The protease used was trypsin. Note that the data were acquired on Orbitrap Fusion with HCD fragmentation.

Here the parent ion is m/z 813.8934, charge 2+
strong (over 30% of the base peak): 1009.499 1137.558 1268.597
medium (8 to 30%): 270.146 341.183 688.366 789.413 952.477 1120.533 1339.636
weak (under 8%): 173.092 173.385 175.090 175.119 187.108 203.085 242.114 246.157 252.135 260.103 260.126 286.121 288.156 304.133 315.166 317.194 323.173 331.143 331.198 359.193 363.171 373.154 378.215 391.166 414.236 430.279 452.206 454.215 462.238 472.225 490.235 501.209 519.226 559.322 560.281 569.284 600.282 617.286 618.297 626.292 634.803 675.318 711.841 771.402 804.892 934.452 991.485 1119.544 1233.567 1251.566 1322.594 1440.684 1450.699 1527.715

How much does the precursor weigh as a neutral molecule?
1625.772 Da, obtained as 2 × (m/z − 1.00728).

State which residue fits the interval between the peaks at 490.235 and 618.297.
The gap equals 128.062 and corresponds to glutamine (Q), which has a residue mass of 128.059.

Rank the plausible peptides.
VSTAMQGYTEELAAR
Match probability: 99%
Lower-ranked matches: none found

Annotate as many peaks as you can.
173.092 is int. TA; 175.090 is int. AM-CO; 175.119 is y1; 187.108 is b2; 203.085 is int. AM; 242.114 is int. STA-H2O; 246.157 is y2; 260.126 is int. STA; 270.146 is b3-H2O; 286.121 is int. TAM-H2O; 288.156 is b3; 304.133 is int. TAM; 317.194 is y3; 331.143 is int. AMQ; 331.198 is a4; 341.183 is b4-H2O; 359.193 is b4; 391.166 is int. STAM; 430.279 is y4; 462.238 is a5; 472.225 is b5-H2O; 490.235 is b5; 559.322 is y5; 560.281 is y10-H2O++; 569.284 is y10++; 600.282 is b6-H2O; 618.297 is b6; 626.292 is y11-NH3++; 634.803 is y11++; 675.318 is b7; 688.366 is y6; 711.841 is y13-H2O++; 771.402 is y7-H2O; 789.413 is y7; 804.892 is prec-H2O++; 952.477 is y8; 991.485 is y9-H2O; 1009.499 is y9; 1119.544 is y10-H2O; 1120.533 is y10-NH3; 1137.558 is y10; 1251.566 is y11-NH3; 1268.597 is y11; 1339.636 is y12; 1440.684 is y13; 1527.715 is y14